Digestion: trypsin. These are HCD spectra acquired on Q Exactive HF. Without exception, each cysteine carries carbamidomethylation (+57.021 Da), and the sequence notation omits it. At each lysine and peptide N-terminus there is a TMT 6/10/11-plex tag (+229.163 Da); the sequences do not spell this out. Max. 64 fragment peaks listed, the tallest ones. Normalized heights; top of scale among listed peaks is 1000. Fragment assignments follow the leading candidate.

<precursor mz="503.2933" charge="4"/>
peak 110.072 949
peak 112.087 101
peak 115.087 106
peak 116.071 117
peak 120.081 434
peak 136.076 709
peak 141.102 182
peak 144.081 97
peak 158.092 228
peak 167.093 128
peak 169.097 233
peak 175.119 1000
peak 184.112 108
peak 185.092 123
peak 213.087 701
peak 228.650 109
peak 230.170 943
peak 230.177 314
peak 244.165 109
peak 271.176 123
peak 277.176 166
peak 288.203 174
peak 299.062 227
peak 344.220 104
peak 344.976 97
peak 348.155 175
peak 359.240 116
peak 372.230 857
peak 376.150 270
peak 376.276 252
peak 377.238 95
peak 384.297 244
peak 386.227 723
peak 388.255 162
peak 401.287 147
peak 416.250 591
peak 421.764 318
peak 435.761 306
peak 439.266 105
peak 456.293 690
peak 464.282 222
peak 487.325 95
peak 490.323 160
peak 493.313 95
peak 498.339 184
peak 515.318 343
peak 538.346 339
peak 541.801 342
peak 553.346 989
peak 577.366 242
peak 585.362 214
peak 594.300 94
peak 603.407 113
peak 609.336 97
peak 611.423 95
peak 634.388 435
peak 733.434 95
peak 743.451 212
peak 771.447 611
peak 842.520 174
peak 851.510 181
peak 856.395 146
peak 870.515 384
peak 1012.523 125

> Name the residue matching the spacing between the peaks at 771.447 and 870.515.
Spacing 99.068 -> valine (V), residue mass 99.068.

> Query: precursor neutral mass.
2009.144 Da; that is (m/z − 1.00728) times 4.

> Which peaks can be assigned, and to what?
110.072: Imm-H; 112.087: Imm-R-NH3; 136.076: Imm-Y; 141.102: PA-CO internal; 158.092: y1-NH3; 169.097: PA internal; 175.119: y1; 185.092: PD-CO internal; 213.087: PD internal; 228.650: y4++; 230.170: intact tag; 271.176: y2-NH3; 277.176: y5++; 288.203: y2; 359.240: y3; 376.150: PDY internal; 386.227: b5++; 435.761: b6++; 439.266: y4-NH3; 456.293: y4; 464.282: b2; 541.801: b8++; 553.346: y5; 577.366: b3; 634.388: b4; 743.451: a5; 771.447: b5; 842.520: a6; 870.515: b6

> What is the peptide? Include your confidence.
PHLGHVPDYLVPPALR, probability 99%

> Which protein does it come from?
Probable ATP-dependent RNA helicase DDX56 (DDX56, Q9NY93), residues 487 to 502.

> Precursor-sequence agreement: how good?
A theoretical m/z of 503.2926 puts the error at +1.4 ppm.

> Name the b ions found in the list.
b2, b3, b4, b5, b6 and b8.

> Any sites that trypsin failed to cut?
The peptide contains none.